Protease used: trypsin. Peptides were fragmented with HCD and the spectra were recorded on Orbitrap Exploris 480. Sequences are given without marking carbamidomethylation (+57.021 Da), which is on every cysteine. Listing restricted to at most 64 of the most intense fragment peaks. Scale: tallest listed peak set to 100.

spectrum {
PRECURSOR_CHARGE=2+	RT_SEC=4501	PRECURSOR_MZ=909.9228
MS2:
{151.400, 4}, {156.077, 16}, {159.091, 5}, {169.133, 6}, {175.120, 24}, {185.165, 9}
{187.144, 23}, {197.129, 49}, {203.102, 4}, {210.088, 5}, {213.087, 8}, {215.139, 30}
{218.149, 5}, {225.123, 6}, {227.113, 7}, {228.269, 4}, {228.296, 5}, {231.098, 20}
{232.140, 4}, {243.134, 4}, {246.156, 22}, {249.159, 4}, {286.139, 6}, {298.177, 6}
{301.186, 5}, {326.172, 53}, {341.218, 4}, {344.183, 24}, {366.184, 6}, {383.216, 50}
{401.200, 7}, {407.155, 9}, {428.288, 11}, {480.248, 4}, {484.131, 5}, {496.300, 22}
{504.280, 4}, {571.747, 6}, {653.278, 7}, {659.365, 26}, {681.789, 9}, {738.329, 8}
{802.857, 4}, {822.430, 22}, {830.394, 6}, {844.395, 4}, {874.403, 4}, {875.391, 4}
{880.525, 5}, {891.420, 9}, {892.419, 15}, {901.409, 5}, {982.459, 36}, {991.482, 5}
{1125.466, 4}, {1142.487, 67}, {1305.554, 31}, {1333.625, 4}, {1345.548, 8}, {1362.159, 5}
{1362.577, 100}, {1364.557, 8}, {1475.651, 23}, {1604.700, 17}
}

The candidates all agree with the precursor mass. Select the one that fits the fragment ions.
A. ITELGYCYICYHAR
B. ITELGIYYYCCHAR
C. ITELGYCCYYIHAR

Option C: ITELGYCCYYIHAR.

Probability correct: 99%
Peak labels:
- y1+, 175.12
- y2+, 246.16
- y3+, 383.22
- y4+, 496.30
- y5+, 659.37
- y6+, 822.43
- y7+, 982.46
- y8+, 1142.49
- y8++, 571.75
- y9+, 1305.55
- y9++, 653.28
- y10+, 1362.58
- y10++, 681.79
- y11+, 1475.65
- y11++, 738.33
- y12+, 1604.70
- y12++, 802.86
- b2+, 215.14
- b3+, 344.18
- y3-NH3+, 366.18
- y8-NH3+, 1125.47
- y10-NH3+, 1345.55
- b2-H2O+, 197.13
- b3-H2O+, 326.17
- a2+, 187.14
- prec-NH3++, 901.41
- internal TE-CO, 203.10
- internal TE-H2O, 213.09
- internal EL-H2O, 225.12
- internal TE, 231.10
- internal EL, 243.13
- internal YCC, 484.13